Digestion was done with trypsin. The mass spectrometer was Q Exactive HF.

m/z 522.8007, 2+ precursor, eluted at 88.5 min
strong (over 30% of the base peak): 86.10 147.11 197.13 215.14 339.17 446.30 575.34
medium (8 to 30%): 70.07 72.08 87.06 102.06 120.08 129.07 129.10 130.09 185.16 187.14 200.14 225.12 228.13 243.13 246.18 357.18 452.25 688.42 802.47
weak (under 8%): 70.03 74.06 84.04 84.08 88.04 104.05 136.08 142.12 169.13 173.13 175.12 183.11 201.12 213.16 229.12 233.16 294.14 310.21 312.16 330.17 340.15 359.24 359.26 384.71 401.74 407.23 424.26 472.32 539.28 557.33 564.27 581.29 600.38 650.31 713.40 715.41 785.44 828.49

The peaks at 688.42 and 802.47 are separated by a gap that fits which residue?
Measured gap 114.05 versus residue mass 114.04: a match to asparagine (N).

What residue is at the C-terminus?
Lysine (K).

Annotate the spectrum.
mz,ion
147.11,y1 +K
246.18,y2 +V
359.26,y3 +L
446.30,y4 +S
575.34,y5 +E
688.42,y6 +L
802.47,y7 +N
401.74,y7++
243.13,b2 +EI
357.18,b3 +N
129.10,y1-H2O
130.09,y1-NH3
557.33,y5-H2O
785.44,y7-NH3
225.12,b2-H2O
339.17,b3-H2O
340.15,b3-NH3
452.25,b4-H2O
581.29,b5-H2O
102.06,a1
215.14,a2
173.13,int SL-CO
183.11,int SL-H2O
185.16,int LV-CO
200.14,int IN-CO
201.12,int SL
213.16,int LV
228.13,int IN
312.16,int LES-H2O
330.17,int LES
72.08,immonium V
84.04,immonium E-H2O
84.08,immonium K-NH3
86.10,immonium L/I
87.06,immonium N

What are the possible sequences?
1. EINLESLVK	confident

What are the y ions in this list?
y1, y2, y3, y4, y5, y6 and y7.